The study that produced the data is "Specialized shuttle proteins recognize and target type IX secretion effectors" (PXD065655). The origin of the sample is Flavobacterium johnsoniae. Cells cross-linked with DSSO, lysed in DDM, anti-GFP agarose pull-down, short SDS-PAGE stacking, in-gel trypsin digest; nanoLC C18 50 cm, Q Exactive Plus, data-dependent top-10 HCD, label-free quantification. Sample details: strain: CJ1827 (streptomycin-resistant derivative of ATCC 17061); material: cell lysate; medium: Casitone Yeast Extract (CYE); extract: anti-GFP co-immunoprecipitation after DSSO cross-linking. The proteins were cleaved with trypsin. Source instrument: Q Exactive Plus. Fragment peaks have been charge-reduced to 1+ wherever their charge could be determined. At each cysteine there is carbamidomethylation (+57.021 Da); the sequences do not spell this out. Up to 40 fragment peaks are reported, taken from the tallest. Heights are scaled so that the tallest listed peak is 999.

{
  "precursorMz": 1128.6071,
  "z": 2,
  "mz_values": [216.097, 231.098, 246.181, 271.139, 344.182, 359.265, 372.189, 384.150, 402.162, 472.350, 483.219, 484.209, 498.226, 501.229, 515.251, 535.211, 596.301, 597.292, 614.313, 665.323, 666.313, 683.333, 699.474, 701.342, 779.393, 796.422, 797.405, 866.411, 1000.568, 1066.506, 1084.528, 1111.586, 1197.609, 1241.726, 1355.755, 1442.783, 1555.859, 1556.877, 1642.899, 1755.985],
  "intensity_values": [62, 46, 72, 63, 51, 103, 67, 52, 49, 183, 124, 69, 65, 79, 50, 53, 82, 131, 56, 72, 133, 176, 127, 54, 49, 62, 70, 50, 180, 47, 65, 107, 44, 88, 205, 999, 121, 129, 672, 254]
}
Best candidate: VGNTELSISNLQS[Formyl]ADQVLLVK [good, 85%]; or none of these [speculative, 15%]
PTMs: formylation on S13
Precursor mass error: -0.6 ppm
Explained intensity: 83%
Bonds covered: 12 of 20
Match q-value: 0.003
Protein match: T9SS sorting signal type C domain-containing protein (SAMN05444388_1341, A0A1M5WDX0)
Residues: 426-446
Taxon: Flavobacterium johnsoniae
Neutral mass: 2255.200 Da
Order taken from the database: V1-N3, N10-Q12, S13-D15, Q16-V17, V20-K21
Assignments: 216.097: int(NT), 231.098: int(TE), 246.181: y2+, 271.139: b3+, 344.182: int(TEL), 359.265: y3+, 372.189: b4+, 402.162: int(GNTE), 472.350: y4+, 483.219: b5-H2O+, 484.209: b5-NH3+, 501.229: b5+, 596.301: b6-H2O+, 597.292: b6-NH3+, 614.313: b6+, 683.333: b7-H2O+, 699.474: y6+, 701.342: b7+, 796.422: b8-H2O+, 797.405: b8-NH3+, 1000.568: y9+, 1111.586: y10-NH3+, 1355.755: y12+, 1442.783: y13+, 1555.859: y14+, 1642.899: y15+, 1755.985: y16+